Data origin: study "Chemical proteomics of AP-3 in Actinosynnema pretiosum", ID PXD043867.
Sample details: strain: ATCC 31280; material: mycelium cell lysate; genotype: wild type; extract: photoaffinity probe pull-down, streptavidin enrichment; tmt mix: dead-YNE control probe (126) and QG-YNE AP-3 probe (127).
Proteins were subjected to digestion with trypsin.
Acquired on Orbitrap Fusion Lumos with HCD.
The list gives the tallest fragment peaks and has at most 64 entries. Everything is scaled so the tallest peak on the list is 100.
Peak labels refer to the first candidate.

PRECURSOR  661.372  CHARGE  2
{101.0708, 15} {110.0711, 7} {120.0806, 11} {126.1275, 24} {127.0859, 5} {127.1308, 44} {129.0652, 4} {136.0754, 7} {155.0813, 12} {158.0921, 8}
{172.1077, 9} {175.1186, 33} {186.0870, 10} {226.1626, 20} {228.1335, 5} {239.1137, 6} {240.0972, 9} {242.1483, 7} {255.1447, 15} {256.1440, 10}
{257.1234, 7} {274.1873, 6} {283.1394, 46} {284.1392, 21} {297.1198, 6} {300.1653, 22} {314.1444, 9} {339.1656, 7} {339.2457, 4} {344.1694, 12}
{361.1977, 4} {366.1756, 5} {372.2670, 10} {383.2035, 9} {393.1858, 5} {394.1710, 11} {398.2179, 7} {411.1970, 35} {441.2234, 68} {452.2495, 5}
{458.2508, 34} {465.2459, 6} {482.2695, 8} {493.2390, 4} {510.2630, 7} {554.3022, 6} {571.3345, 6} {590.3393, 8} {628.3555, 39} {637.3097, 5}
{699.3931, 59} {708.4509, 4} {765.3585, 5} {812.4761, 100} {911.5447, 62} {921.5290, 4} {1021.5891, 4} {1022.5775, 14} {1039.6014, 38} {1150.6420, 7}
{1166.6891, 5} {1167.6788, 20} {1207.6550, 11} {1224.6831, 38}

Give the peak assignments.
ion	m/z
y1 +R	175.1186
y2 +W	361.1977
y3 +P	458.2508
y4 +L	571.3345
y5 +G	628.3555
y6 +A	699.3931
y7 +L	812.4761
y8 +V	911.5447
y9 +Q	1039.6014
y11 +GQ	1224.6831
b2 +PG	155.0813
b3 +Q	283.1394
b4 +Q	411.1970
b5 +V	510.2630
y1-NH3	158.0921
y2-NH3	344.1694
y3-NH3	441.2234
y4-NH3	554.3022
y9-NH3	1022.5775
y10-NH3	1150.6420
y11-NH3	1207.6550
b4-H2O	393.1858
b4-NH3	394.1710
b5-NH3	493.2390
a2	127.0859
a3	255.1447
a4	383.2035
a5	482.2695
int(AG)	129.0652
int(GQ)	186.0870
int(QV)	228.1335
int(LAG)	242.1483
int(PW-CO)	256.1440
int(QQ)	257.1234
int(PW)	284.1392
int(GQQ)	314.1444
immonium Q	101.0708

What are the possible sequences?
PGQQVLAGLPWR (confidence 99%)